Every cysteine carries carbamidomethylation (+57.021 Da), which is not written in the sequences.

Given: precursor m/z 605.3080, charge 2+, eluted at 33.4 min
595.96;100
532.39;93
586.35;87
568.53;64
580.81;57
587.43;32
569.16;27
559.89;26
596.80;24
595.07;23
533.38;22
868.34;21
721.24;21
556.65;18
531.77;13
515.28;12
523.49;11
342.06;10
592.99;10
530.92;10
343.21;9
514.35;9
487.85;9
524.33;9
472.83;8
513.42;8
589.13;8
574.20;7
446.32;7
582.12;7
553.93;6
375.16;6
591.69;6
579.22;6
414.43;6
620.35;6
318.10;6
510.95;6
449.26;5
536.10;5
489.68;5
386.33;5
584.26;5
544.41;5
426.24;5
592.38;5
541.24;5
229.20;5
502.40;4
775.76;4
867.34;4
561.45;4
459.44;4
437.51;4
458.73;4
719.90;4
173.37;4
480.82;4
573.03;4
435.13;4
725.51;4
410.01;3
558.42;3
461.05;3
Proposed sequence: NNLFTSSAGHR(+6) (near certain)
PTMs: a heavy SILAC label on R11
Intensity explained: 21%
Organism: Mus musculus
Measured neutral mass: 1208.601 Da
Residues the ladder does not order: H10-R11
Fragment matches: 318.10 y2; 375.16 y3; 446.32 y4; 620.35 y6; 721.24 y7; 868.34 y8; 229.20 b2; 342.06 b3; 515.28 y5-H2O or b10 2+; 595.96 precursor-H2O 2+

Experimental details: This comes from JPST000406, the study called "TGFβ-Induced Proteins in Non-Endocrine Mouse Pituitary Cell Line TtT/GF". The biological material was derived from Mus musculus. Sample details: strain: TtT/GF; material: cultured cells; silac mix: vehicle (light) and SB431542 TGFβ receptor I inhibitor (heavy); fraction: fraction 21. Digested with trypsin. These spectra were measured on LTQ Orbitrap. Low-resolution MS/MS; allow 0.5 m/z on fragment masses.